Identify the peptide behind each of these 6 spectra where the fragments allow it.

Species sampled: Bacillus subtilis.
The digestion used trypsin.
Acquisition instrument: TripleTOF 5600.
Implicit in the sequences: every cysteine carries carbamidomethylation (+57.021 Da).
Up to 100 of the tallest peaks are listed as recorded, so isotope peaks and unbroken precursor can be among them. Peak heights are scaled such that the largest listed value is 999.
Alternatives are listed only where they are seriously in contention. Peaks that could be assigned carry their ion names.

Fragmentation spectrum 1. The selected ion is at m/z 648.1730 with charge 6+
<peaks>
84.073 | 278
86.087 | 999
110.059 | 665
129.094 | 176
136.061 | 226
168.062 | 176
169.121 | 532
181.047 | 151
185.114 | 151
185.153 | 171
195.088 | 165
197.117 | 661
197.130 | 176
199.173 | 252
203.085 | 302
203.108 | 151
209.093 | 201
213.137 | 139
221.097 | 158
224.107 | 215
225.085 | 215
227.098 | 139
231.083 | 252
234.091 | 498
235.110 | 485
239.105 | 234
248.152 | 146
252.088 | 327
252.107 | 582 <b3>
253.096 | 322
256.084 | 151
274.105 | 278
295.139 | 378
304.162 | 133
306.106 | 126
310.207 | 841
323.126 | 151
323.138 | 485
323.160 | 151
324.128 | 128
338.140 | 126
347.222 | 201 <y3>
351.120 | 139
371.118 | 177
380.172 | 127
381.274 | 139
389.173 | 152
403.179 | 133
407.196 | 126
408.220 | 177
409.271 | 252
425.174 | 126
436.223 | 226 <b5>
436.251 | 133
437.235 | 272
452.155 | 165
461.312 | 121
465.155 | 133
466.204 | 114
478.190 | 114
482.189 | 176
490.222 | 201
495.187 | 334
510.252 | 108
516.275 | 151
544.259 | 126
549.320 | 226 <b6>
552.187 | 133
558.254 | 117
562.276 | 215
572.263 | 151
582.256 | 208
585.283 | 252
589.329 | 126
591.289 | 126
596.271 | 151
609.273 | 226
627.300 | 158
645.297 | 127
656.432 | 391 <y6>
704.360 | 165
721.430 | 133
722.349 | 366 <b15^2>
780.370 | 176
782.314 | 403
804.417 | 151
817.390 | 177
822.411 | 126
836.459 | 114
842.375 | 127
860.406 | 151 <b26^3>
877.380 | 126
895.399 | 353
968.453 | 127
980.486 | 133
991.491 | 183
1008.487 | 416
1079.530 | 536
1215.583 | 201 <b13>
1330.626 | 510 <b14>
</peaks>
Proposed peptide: GGHAIITADHGNADILITESGEPHTAHTTNPVPVIVTK (prob. 60%)

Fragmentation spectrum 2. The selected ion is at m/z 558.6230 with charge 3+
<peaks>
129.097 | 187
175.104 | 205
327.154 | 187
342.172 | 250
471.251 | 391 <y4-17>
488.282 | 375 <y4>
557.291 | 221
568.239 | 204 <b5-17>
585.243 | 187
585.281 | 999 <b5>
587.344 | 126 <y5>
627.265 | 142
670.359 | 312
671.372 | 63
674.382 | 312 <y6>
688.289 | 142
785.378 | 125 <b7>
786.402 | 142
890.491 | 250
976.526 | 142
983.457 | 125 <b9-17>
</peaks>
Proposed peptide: RNAENISSQSVEIAR (prob. 90%)

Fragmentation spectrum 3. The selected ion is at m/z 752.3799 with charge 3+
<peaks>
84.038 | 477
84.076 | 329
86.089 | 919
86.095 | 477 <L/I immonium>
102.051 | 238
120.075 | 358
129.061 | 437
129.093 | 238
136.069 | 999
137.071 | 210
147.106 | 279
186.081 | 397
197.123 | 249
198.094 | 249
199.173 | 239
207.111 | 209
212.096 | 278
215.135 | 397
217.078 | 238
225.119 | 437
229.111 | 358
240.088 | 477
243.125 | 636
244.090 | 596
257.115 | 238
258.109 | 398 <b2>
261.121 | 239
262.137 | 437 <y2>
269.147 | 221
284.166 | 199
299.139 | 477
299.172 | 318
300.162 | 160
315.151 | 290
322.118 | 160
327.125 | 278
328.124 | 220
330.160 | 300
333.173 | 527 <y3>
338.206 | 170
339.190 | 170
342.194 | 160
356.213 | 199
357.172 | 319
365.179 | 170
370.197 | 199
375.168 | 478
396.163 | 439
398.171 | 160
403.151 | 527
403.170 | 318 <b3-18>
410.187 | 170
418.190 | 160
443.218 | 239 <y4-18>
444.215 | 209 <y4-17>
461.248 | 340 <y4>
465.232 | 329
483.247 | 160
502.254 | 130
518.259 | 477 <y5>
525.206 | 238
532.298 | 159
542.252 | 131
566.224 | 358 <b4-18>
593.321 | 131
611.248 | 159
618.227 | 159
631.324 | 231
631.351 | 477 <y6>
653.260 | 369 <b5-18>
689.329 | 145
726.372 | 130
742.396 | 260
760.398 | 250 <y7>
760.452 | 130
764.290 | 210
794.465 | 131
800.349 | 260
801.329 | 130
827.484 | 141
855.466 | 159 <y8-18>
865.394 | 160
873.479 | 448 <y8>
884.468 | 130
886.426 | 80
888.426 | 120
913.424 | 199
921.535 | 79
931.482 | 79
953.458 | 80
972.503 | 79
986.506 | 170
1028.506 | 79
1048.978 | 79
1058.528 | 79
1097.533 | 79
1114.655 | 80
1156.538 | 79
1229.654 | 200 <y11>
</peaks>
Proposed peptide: EQYYSEIIDQIIELGQADK (prob. 90%)

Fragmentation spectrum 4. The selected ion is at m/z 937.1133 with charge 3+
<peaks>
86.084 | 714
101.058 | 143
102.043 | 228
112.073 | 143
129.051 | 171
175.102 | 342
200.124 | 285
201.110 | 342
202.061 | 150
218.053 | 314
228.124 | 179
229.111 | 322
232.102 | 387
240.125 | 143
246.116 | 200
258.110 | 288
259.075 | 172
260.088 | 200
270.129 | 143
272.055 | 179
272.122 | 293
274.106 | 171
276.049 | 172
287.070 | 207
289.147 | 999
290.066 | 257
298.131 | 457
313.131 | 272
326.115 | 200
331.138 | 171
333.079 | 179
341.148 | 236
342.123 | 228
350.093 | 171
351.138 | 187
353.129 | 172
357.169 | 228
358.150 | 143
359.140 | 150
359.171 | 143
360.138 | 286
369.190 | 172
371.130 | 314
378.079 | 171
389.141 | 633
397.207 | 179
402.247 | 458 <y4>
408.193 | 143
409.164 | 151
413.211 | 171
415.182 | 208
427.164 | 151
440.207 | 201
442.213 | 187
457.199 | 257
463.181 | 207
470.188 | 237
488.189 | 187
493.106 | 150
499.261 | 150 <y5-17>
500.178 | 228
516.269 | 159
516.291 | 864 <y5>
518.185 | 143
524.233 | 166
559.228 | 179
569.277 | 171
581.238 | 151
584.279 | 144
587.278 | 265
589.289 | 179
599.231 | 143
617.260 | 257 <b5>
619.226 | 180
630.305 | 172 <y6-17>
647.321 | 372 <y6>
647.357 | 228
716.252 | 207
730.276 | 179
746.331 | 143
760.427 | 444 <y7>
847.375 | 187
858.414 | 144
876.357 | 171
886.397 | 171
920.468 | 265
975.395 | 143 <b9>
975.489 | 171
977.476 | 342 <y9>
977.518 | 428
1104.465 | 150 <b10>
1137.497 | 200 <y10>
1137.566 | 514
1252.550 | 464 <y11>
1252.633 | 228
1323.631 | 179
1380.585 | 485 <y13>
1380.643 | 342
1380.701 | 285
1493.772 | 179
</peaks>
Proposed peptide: VECVEETGAEVLIGADCGCLMNIGGR (prob. 90%)

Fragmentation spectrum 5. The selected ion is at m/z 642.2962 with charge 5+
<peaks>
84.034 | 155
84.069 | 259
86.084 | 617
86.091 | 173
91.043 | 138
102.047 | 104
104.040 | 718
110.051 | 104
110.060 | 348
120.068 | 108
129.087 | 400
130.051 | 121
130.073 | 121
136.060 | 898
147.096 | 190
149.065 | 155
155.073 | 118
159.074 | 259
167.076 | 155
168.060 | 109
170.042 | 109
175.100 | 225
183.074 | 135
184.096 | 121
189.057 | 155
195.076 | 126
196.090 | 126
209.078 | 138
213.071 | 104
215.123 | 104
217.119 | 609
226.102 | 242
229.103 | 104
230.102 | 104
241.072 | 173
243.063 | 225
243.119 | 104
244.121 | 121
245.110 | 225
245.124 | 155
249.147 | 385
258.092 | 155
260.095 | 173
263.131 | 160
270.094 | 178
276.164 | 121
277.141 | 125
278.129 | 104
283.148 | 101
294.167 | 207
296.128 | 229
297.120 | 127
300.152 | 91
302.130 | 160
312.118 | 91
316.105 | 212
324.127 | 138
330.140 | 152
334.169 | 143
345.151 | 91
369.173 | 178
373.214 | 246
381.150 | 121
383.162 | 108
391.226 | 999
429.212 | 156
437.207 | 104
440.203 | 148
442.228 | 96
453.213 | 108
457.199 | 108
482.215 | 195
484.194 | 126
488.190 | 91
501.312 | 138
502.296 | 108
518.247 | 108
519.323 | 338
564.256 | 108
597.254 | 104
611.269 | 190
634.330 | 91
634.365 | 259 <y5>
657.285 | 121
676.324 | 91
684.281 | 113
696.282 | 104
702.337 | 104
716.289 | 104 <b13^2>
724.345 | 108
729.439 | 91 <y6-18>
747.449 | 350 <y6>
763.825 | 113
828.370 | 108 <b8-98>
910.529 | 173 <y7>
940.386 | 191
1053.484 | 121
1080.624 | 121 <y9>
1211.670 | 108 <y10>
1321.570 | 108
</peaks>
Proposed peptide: MQEAS(ph)NGKDTMTGHWEIMGLYIDKPFK (prob. 45%) or MQEASNGKDTMT(ph)GHWEIMGLYIDKPFK (prob. 20%) or MQEASNGKDT(ph)MTGHWEIMGLYIDKPFK (prob. 20%)

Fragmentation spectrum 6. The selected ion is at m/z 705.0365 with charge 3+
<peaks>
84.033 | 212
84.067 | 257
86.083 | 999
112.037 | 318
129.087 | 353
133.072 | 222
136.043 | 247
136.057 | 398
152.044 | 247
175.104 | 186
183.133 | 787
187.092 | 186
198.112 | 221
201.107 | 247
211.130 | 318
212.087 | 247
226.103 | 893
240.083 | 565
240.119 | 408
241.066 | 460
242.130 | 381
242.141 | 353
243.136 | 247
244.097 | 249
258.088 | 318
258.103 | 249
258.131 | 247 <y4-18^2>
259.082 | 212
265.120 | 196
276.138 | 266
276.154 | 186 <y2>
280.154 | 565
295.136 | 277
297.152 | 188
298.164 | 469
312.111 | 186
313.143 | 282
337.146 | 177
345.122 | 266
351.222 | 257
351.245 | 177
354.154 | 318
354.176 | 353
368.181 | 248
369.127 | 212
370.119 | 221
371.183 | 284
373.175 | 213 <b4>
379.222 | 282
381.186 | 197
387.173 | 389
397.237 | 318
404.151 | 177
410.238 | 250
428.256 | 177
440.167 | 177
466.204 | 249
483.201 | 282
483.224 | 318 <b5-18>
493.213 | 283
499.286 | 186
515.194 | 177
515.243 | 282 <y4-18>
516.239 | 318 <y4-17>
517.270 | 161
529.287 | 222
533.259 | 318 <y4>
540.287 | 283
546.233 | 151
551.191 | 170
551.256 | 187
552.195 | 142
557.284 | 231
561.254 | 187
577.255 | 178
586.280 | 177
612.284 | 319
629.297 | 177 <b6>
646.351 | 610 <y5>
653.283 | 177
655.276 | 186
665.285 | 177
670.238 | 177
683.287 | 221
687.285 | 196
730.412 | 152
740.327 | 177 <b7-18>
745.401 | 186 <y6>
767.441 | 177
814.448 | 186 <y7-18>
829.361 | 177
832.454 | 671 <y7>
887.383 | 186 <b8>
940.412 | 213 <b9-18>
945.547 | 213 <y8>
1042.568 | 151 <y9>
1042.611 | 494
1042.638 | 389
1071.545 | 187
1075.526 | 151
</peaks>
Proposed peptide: TSSPQQEEALPISVLQEKE (prob. 99%)